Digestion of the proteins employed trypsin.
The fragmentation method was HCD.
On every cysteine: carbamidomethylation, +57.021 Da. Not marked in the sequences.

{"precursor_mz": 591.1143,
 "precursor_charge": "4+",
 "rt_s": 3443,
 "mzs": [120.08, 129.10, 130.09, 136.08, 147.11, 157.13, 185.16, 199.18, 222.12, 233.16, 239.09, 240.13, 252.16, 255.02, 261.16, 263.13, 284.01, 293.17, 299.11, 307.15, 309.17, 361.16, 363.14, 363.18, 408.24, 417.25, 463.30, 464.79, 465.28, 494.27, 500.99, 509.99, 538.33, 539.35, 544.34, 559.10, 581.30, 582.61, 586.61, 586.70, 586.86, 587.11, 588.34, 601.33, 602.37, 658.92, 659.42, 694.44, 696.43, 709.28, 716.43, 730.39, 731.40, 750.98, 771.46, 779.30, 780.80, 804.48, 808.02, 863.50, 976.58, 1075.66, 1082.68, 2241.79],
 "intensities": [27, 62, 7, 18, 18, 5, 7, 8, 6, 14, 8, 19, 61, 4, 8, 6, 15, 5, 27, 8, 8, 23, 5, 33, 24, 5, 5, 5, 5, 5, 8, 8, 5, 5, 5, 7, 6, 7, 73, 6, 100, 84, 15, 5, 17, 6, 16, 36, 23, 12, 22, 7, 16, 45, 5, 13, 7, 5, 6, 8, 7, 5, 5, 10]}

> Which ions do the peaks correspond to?
147.11 y1 | 588.34 y5 | 716.43 y6 | 863.50 y7 | 976.58 y8 | 1075.66 y9 | 538.33 y9^2+ | 602.37 y10^2+ | 658.92 y11^2+ | 694.44 y12^2+ | 463.30 y12^3+ | 750.98 y13^2+ | 500.99 y13^3+ | 659.42 y17^3+ | 601.33 b5 | 129.10 y1-H2O | 130.09 y1-NH3 | 240.13 b2-H2O | 730.39 b6-H2O | 586.61 precursor-H2O^4+ | 586.86 precursor-NH3^4+ | 233.16 FI-CO internal | 261.16 FI internal | 120.08 imm F | 587.11 precursor-NH3^4+ M+1

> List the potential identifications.
  EKQSKFILALKVLFKAQLEK (0.99)

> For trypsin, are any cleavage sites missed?
4 missed: after K2, K5, K11 and K15.

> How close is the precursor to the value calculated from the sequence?
The error is +3.6 ppm, given a calculated m/z of 591.1122.

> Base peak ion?
The signal at m/z 586.86 corresponds to precursor-NH3^4+, namely the whole peptide after loss of ammonia.